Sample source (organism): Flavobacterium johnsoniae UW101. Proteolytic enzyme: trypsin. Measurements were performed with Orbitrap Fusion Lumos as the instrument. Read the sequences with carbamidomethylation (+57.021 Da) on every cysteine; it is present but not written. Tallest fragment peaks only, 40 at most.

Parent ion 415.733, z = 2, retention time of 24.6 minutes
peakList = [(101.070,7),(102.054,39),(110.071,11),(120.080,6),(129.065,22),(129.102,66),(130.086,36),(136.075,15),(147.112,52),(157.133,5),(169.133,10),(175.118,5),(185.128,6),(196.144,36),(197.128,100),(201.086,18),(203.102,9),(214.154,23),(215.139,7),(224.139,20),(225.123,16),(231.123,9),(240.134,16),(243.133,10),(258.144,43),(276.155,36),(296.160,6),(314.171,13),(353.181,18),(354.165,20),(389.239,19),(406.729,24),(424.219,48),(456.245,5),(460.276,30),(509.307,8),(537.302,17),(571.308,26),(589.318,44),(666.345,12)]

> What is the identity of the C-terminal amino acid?
K, that is, lysine.

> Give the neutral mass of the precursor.
Result 829.451 Da; calc: (m/z − 1.00728) × 2.

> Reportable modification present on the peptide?
No.

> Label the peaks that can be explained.
147.112 y1; 276.155 y2; 389.239 y3; 460.276 y4; 589.318 y5; 129.102 y1-H2O; 130.086 y1-NH3; 258.144 y2-H2O; 571.308 y5-H2O; 224.139 b2-H2O; 225.123 b2-NH3; 353.181 b3-H2O; 354.165 b3-NH3; 424.219 b4-H2O; 537.302 b5-H2O; 666.345 b6-H2O; 101.070 a1; 214.154 a2; 406.729 precursor-H2O²⁺; 157.133 AL-CO internal; 185.128 AL internal; 201.086 EA internal; 215.139 IE-CO internal; 243.133 IE internal; 296.160 IEA-H2O internal; 314.171 IEA internal; 102.054 imm(E)

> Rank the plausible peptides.
#1 QIEALEK: near certain

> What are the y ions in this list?
y1, y2, y3, y4 and y5.